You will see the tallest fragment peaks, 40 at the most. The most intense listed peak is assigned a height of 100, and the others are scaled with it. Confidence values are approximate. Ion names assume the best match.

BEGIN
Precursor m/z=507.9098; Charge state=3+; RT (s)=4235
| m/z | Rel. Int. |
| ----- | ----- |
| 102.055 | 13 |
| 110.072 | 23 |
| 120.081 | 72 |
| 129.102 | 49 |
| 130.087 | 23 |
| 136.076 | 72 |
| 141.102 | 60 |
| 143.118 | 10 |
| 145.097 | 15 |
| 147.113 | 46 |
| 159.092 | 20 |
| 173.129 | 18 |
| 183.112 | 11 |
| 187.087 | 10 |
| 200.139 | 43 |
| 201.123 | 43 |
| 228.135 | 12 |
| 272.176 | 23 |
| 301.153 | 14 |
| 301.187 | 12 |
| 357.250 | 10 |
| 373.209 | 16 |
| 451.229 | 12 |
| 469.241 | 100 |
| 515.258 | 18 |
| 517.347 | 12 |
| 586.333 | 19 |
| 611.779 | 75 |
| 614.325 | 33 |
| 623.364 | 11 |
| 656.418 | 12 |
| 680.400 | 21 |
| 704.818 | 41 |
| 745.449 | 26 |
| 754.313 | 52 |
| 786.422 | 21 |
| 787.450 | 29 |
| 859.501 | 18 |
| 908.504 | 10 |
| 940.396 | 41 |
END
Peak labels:
y1 +K	147.113
y3 +N[-17.0265]G	301.153
y5 +PA	469.241
y11++	611.779
y12++ +W	704.818
y1-H2O	129.102
y1-NH3	130.087
a2	272.176
imm. F	120.081
imm. Y	136.076
imm. W	159.092
Candidate: LWGDRYFDPAN[-17.0265]GK
ID confidence: 40%
Competing matches: none close

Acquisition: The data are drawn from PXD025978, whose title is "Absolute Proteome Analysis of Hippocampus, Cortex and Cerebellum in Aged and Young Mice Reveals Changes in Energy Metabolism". Biological source: Mus musculus. Label-free total protein approach proteomics comparing young (1 month) and aged (22 month) mouse brains. Hippocampus, frontal cortex and cerebellum from five animals per age group were analysed to assess age-related changes in energy metabolism and neurotransmission proteins. The sample: strain: C57BL/10J; extract: SDS lysate, MED FASP LysC and trypsin digest. Protease used: trypsin. The instrument in this experiment was Q Exactive HF; ions were fragmented by HCD.